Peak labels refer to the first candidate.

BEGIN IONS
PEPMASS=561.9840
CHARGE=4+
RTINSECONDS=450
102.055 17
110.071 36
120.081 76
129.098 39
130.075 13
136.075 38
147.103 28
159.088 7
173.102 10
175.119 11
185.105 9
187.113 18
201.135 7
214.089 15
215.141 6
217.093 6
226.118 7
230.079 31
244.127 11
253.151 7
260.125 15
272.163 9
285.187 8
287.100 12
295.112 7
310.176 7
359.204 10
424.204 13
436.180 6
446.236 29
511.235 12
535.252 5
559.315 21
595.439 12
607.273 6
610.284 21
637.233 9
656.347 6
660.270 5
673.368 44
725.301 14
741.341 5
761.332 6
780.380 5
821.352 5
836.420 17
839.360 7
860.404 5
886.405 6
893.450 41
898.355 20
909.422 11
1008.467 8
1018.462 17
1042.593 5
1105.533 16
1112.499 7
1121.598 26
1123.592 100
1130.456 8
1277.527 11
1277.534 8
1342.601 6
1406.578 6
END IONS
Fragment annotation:
102.055 → immonium E
110.071 → immonium H
120.081 → immonium F
136.075 → immonium Y
287.100 → internal NDG
295.112 → b2
310.176 → y2
535.252 → y4-H2O
610.284 → y5
725.301 → y6
761.332 → y13++
821.352 → y7-H2O
839.360 → y7
1277.527 → b10
1406.578 → b11
Best hit: FM[+15.9949]EYHISHTDENDGENYK, 0.90
Modified residues: oxidation on M2
Formula: C96H133N25O36S
Share of listed intensity explained: 27%
Bond coverage: 7 of 17
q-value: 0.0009
Neutral mass: 2243.907 Da
Residues the ladder does not order: F1-M2, E3-H5, I6-D10, G14-N16, Y17-K18

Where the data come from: The digest was prepared with trypsin.